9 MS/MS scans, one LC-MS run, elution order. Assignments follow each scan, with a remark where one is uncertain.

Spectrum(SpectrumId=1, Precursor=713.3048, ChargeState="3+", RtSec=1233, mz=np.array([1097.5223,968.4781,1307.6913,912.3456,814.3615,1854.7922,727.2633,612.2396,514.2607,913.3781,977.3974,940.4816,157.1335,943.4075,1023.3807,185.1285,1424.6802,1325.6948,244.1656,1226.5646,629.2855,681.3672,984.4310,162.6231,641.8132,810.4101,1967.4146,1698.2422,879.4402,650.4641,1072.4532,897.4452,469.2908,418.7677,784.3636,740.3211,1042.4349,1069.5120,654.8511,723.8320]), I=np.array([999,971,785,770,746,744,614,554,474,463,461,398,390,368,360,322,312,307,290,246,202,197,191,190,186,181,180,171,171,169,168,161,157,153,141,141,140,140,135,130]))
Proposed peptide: LAAGRPDESAEEGQDGSGS(ph)PK, 0.90; else LAAGRPDESAEEGQDGS(ph)GSPK, 0.10
Positional isomers that this scan does not fully resolve.
Formula: C82H133N26O39P
Neutral mass: 2136.893 Da
Peptide ends: one end was not made by the enzyme
Assignments, assuming the first: 157.1335 is a2, 185.1285 is b2, 244.1656 is y2, 469.2908 is b5, 514.2607 is y6-H3PO4, 612.2396 is y6, 629.2855 is y7-H3PO4, 681.3672 is b7, 727.2633 is y7, 810.4101 is b8, 814.3615 is y9-H3PO4, 879.4402 is b9-H2O, 897.4452 is b9, 912.3456 is y9, 940.4816 is a10, 943.4075 is y10-H3PO4, 968.4781 is b10, 977.3974 is y19^2, 1023.3807 is y10-H2O, 1072.4532 is y11-H3PO4, 1097.5223 is b11, 1226.5646 is b12

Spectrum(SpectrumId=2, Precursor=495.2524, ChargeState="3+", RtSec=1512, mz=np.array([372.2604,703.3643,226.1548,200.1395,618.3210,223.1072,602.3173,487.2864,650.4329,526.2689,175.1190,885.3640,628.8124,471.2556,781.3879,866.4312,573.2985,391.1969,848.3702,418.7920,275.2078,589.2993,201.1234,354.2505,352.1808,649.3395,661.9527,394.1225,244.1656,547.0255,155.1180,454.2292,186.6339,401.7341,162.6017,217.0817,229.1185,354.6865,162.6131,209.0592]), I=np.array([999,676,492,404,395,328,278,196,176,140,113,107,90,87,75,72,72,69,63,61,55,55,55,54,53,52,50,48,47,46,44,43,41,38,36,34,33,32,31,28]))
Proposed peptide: not identified
Neutral mass: 1482.735 Da

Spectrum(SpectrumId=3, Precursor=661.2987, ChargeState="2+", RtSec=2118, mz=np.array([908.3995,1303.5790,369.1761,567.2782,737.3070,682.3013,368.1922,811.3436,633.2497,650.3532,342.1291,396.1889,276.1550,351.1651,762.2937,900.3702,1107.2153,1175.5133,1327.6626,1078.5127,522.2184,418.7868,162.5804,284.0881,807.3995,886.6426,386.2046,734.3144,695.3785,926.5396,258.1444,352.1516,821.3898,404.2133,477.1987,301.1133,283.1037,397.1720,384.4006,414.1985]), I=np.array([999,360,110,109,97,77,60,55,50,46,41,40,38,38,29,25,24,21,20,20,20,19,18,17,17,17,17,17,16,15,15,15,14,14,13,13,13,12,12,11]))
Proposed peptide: QN(deam)GLPEDYQEK, 0.99
Formula: C56H84N14O23
Neutral mass: 1320.583 Da
Assignments: 258.1444 is y2-H2O, 276.1550 is y2, 283.1037 is b3-H2O, 284.0881 is b3-NH3, 301.1133 is b3, 342.1291 is PED internal, 386.2046 is y3-H2O, 396.1889 is b4-H2O, 397.1720 is b4-NH3, 404.2133 is y3, 414.1985 is b4, 567.2782 is y4, 633.2497 is PEDYQ internal, 682.3013 is y5, 737.3070 is b7-H2O, 762.2937 is PEDYQE internal, 811.3436 is y6, 900.3702 is b8-H2O, 908.3995 is y7, 1078.5127 is y9, 1175.5133 is y10-H2O

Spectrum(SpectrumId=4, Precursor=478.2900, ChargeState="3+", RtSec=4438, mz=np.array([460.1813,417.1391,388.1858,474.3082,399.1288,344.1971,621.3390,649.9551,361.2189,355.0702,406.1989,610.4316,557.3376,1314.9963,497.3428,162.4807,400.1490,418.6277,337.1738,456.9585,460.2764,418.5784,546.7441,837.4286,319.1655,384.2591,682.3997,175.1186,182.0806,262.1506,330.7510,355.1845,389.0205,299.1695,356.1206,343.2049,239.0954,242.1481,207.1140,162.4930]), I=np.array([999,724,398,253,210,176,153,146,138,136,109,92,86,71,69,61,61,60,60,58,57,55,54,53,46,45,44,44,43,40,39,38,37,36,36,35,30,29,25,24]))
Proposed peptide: LK(me)GAILTTM(ox)LVSR, 0.85
Formula: C63H117N17O18S
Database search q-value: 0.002
Neutral mass: 1431.848 Da
Assignments: 175.1186 is y1, 242.1481 is GAI internal, 262.1506 is y2, 343.2049 is y3-H2O, 344.1971 is y3-NH3, 361.2189 is y3, 384.2591 is b4, 456.9585 is p-CH4SO^3, 474.3082 is y4, 497.3428 is b5, 557.3376 is y5-CH4SO, 610.4316 is b6, 621.3390 is y5

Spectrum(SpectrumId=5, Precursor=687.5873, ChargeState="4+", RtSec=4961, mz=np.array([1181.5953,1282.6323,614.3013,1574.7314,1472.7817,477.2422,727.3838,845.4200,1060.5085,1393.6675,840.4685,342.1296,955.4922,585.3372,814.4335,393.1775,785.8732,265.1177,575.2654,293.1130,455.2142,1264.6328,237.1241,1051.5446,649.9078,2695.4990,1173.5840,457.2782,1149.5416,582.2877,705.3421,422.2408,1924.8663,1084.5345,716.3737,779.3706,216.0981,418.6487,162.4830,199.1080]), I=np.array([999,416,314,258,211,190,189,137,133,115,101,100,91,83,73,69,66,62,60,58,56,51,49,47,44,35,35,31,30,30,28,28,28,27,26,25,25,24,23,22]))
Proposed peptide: KQTVQMESQIYETPEDIIHGSGSR(me), 0.85
Formula: C116H187N33O42S
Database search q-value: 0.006
Neutral mass: 2746.320 Da
Assignments: 199.1080 is TP internal, 216.0981 is SQ internal, 265.1177 is YE-CO internal, 293.1130 is YE internal, 342.1296 is PED internal, 455.2142 is PEDI internal, 457.2782 is b4, 477.2422 is y5, 582.2877 is y11-H2O^2, 585.3372 is b5, 614.3013 is y6, 716.3737 is b6, 727.3838 is y7, 779.3706 is y14-NH3^2, 840.4685 is y8, 845.4200 is b7, 955.4922 is y9, 1060.5085 is b9, 1084.5345 is y10, 1173.5840 is b10, 1181.5953 is y11, 1264.6328 is y12-H2O, 1282.6323 is y12, 1393.6675 is y13-H2O, 1574.7314 is y14

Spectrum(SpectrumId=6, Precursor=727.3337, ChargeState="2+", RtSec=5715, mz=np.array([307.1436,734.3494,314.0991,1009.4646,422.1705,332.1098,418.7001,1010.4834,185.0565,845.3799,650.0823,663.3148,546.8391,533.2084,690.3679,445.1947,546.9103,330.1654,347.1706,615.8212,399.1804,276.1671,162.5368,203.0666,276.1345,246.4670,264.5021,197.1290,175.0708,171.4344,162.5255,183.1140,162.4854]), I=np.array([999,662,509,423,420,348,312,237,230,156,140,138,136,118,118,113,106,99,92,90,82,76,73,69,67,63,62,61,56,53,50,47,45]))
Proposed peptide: DSELFQALQN(deam)C(cam)K, 0.99
Formula: C61H96N16O23S
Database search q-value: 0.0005
Neutral mass: 1452.653 Da
Assignments: 175.0708 is a2, 185.0565 is b2-H2O, 203.0666 is b2, 276.1345 is FQ internal, 307.1436 is y2, 314.0991 is b3-H2O, 330.1654 is SEL internal, 332.1098 is b3, 347.1706 is FQA internal, 422.1705 is y3, 445.1947 is b4, 533.2084 is y4-NH3, 663.3148 is y5, 734.3494 is y6, 845.3799 is y7-NH3

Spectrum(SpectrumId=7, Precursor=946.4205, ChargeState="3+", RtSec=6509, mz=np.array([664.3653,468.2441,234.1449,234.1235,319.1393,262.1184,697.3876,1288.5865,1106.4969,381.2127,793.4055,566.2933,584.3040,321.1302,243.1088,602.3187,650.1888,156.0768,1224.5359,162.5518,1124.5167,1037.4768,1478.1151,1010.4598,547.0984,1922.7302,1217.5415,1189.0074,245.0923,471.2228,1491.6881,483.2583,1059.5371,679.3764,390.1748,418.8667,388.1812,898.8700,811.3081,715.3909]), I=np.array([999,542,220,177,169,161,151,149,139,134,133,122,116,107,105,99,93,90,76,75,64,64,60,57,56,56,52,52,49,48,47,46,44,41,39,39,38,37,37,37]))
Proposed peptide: S(ph)SQATLLGAAC(cam)SVEEQSDEEPVSFSK via the M+1 peak, 0.35; else SSQAT(ph)LLGAAC(cam)SVEEQSDEEPVSFSK via the M+1 peak, 0.20; else SS(ph)QATLLGAAC(cam)SVEEQSDEEPVSFSK via the M+1 peak, 0.15; else SSQATLLGAAC(cam)S(ph)VEEQSDEEPVSFSK via the M+1 peak, 0.10
Positional isomers that this scan does not fully resolve.
Neutral mass: 2836.240 Da (M+1 peak)
Assignments, assuming the first: 234.1449 is y2, 381.2127 is y3, 388.1812 is SQAT internal, 468.2441 is y4, 664.3653 is y6, 793.4055 is y7, 1037.4768 is y9, 1106.4969 is y10-H2O, 1124.5167 is y10

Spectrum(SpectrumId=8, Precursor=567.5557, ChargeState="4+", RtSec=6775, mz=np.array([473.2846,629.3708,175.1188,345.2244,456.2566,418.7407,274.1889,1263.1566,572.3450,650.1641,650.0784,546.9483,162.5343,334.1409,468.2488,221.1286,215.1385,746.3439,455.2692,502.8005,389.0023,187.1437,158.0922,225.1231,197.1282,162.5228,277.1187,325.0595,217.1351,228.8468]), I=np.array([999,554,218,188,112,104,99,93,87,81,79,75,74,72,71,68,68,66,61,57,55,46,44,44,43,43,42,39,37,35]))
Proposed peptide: EIKDGKMIMTLTFEGVQAVR via the M+1 peak, 0.90
Formula: C99H168N26O30S2
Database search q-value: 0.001
Neutral mass: 2266.194 Da (M+1 peak)
Assignments: 158.0922 is y1-NH3, 175.1188 is y1, 215.1385 is a2, 225.1231 is b2-H2O, 274.1889 is y2, 277.1187 is FE internal, 334.1409 is FEG internal, 345.2244 is y3, 455.2692 is y4-H2O, 456.2566 is y4-NH3, 468.2488 is b4-H2O, 473.2846 is y4, 572.3450 is y5, 629.3708 is y6

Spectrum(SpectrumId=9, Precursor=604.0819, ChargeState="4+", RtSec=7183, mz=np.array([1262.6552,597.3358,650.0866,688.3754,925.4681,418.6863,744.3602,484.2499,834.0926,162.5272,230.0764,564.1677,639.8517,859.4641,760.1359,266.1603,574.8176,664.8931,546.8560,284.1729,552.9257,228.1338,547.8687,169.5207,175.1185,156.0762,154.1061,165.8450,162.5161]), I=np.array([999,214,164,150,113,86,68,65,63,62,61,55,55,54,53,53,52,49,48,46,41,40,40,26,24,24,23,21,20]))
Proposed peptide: KEYHVHQLLNILNDVLAEHK, 0.90
Formula: C109H173N31O31
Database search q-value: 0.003
Neutral mass: 2412.298 Da
Peptide ends: one end was not made by the enzyme
Assignments: 228.1338 is LN internal, 230.0764 is ND internal, 266.1603 is y2-H2O, 284.1729 is y2, 484.2499 is y4, 574.8176 is b9^2, 597.3358 is y5, 688.3754 is b11^2, 859.4641 is b14^2, 925.4681 is y8, 1262.6552 is b10

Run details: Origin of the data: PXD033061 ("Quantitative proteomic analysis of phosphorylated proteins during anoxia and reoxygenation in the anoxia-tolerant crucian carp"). Source species: Carassius carassius. Brain tissue lysed, acetone-precipitated, reduced, alkylated and trypsin-digested; phosphopeptides enriched on TiO2; nano-LC C18 50 cm, 180 min gradient; Q Exactive data-dependent top-10 HCD, label-free quantitation. The sample: material: brain; extract: phosphopeptides (TiO2 enrichment). Cleaved with trypsin. Measured on Q Exactive.